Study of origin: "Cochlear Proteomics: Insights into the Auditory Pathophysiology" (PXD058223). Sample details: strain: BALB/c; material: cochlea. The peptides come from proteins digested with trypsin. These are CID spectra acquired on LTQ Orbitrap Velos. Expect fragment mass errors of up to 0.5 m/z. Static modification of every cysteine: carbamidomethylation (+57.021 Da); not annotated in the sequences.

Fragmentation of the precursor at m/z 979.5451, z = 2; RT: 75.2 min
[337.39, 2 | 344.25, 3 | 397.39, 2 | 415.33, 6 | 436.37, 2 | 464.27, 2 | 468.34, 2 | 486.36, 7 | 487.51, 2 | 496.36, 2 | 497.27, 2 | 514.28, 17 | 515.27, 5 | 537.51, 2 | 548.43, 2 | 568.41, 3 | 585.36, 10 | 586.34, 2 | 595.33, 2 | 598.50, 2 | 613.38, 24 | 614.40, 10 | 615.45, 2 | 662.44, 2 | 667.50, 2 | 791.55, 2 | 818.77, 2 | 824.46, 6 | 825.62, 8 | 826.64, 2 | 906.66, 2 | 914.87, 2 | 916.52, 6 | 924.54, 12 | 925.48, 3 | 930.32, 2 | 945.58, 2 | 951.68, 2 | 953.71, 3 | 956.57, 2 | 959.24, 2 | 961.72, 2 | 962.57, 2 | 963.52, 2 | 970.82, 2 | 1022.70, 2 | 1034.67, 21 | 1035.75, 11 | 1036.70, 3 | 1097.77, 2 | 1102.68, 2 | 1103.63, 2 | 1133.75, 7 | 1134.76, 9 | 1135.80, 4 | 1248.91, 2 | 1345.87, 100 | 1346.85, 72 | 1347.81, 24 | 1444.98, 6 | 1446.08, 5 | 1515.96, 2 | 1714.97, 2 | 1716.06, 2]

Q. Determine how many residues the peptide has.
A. Its length is 18 residues.

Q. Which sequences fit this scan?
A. VPDMAVPDVPLPELQLPK
Estimated probability: 90%
Alternative assignments: none found

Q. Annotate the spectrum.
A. a4 415.33, y4-NH3 468.34, a5 486.36, b5-H2O 496.36, b5-NH3 497.27, b5 514.28, b5 isotope 515.27, a6 585.36, b6-H2O 595.33, y5 598.50, b6 613.38, b6 isotope 614.40, b8 825.62, b8 isotope 826.64, b9-H2O 906.66, b9 924.54, b9 isotope 925.48, y17^2 930.32, parent-H2O^2 970.82, y9 1034.67, y9 isotope 1035.75, y10 1133.75, b11 1134.76, b11 isotope 1135.80, y12 1345.87, y12 isotope 1346.85, y13 1444.98, y13 isotope 1446.08, b16 1714.97, b16 isotope 1716.06

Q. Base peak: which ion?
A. m/z 1345.87: y12, the last 12 residues (PDVPLPELQLPK), charge 1+.

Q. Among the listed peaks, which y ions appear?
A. y5, y9, y10, y12, y13 and y17.

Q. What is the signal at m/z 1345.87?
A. The m/z 1345.87 peak is y12, meaning the last 12 residues (PDVPLPELQLPK), charge 1+.

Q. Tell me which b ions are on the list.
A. b5, b6, b8, b9, b11 and b16.